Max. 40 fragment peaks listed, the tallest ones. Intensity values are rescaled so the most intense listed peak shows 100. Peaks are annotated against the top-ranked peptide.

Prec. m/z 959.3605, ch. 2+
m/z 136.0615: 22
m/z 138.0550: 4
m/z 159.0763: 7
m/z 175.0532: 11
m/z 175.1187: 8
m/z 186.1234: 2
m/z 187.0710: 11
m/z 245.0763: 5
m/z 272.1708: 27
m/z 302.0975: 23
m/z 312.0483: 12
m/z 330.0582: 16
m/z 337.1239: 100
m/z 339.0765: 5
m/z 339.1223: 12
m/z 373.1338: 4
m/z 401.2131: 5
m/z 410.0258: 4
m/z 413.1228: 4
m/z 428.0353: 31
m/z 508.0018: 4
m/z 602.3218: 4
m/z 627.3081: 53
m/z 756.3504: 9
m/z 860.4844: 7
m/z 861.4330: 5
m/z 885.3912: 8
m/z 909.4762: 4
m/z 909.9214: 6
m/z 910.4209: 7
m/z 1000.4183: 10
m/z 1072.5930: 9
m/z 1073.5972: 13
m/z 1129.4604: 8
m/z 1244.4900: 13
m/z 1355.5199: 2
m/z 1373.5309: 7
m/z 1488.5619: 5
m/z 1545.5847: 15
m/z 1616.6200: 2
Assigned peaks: a2 159.08 | y1 175.12 | b2 187.07 | internal DE 245.08 | y2 272.17 | b3 302.10 | b4 373.13 | y3 401.21 | y5 627.31 | y6 756.35 | y7 885.39 | y8 1000.42 | y9 1129.46 | y10 1244.49 | y11-H2O 1355.52 | y11 1373.53 | y12 1488.56 | y13 1545.58 | y14 1616.62
Peptide: DADAGDEDEDEEPEEPR (0.99)
Modifications: none
Formula: C74H108N20O40
Monoisotopic mass: 1916.7032 Da
Share of listed intensity explained: 44%
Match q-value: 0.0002
Order taken from the database: D1-A2, P13-E14

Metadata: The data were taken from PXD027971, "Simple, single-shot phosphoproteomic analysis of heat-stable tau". Organisms in this study: Macaca mulatta and Rattus norvegicus. Experimental condition: material: dorsolateral prefrontal cortex; time: 25.3 years of age; age group: aged; extract: heat-stable fraction, TiO2 phosphopeptide enrichment. The digesting enzyme was trypsin. MS/MS acquired on Q Exactive.